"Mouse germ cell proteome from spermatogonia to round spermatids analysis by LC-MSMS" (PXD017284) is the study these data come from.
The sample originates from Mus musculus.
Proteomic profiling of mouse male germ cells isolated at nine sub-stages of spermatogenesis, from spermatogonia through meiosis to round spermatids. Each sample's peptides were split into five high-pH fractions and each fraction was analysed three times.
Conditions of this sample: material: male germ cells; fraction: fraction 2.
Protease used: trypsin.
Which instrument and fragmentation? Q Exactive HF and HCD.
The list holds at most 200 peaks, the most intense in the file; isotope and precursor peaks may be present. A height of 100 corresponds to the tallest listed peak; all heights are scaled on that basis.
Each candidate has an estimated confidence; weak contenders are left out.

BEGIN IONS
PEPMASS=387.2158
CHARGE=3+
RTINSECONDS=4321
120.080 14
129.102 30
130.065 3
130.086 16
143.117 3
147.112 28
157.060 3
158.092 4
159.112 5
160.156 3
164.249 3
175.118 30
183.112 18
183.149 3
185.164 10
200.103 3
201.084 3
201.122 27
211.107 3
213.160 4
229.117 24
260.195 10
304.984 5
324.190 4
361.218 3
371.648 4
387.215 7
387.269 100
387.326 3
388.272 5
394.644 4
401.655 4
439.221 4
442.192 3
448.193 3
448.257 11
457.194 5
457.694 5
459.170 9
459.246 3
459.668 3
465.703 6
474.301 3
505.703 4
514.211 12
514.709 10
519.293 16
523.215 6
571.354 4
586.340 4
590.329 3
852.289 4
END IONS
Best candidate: EVLDIAAGMIK
Conf.: 99%
Chemical formula: C51H90N12O16S
Calculated mass: 1158.6318 Da
Error: -5.4 ppm
Matched intensity: 37%
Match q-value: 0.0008
Labelled peaks: {"129.102": "y1-H2O", "130.086": "y1-NH3", "147.112": "y1", "200.103": "int. AAG", "201.122": "a2", "211.107": "b2-H2O", "229.117": "b2", "260.195": "y2", "324.190": "b3-H2O", "387.215": "prec^3+", "439.221": "b4-H2O", "448.257": "y4", "519.293": "y5", "590.329": "y6"}